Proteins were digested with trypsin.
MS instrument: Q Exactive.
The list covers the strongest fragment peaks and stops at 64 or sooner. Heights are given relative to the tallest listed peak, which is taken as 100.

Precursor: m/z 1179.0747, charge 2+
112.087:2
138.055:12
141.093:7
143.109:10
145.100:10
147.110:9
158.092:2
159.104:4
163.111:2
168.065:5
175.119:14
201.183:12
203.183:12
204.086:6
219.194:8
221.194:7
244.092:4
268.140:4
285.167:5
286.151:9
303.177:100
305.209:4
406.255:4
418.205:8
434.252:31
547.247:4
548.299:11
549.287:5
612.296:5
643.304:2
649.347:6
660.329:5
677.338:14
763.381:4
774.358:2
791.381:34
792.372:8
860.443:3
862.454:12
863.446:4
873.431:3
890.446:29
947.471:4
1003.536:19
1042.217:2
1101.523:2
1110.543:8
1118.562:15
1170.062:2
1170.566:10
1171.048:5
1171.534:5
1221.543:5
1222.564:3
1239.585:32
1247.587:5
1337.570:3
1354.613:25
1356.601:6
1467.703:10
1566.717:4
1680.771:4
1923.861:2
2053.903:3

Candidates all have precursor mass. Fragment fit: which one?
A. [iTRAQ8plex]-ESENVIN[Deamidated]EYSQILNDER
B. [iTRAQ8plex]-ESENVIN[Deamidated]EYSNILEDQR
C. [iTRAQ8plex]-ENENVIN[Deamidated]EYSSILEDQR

C.

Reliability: 99%
Ion assignments:
| m/z | ion |
|---|---|
| 303.177 | y2 |
| 791.381 | b4 |
| 1239.585 | y10 |
| 434.252 | b1 |
| 890.446 | b5 |
| 1354.613 | y11 |
| 1003.536 | b6 |
| 1118.562 | b7 |
| 677.338 | b3 |
| 175.119 | y1 |
| 862.454 | a5 |
| 548.299 | b2 |
| 1467.703 | y12 |
| 1170.566 | p-NH3 2+ |
| 286.151 | y2-NH3 |
| 1110.543 | y9 |
| 418.205 | y3 |
| 649.347 | a3 |
| 285.167 | y2-H2O |
| 1247.587 | b8 |
| 660.329 | y5 |
| 244.092 | int NE |
| 547.247 | y4 |
| 947.471 | y8 |
| 406.255 | a1 |
| 1566.717 | b11-H2O |
| 1680.771 | b12-NH3 |
| 1222.564 | y10-NH3 |
| 873.431 | b5-NH3 |
| 1337.570 | y11-NH3 |
| 860.443 | y7 |
| 1170.062 | p-H2O 2+ |
| 643.304 | y5-NH3 |
| 1101.523 | b7-NH3 |
| 158.092 | y1-NH3 |
| 774.358 | b4-NH3 |
| 112.087 | R-NH3 immonium |